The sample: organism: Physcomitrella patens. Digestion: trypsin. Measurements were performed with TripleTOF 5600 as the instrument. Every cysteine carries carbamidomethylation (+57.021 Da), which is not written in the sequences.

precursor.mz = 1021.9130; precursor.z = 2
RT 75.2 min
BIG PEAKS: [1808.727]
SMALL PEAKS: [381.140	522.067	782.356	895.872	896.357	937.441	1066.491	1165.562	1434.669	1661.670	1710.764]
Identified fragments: no ion series assigned
Top hit: no confident match
Neutral mass: 2041.811 Da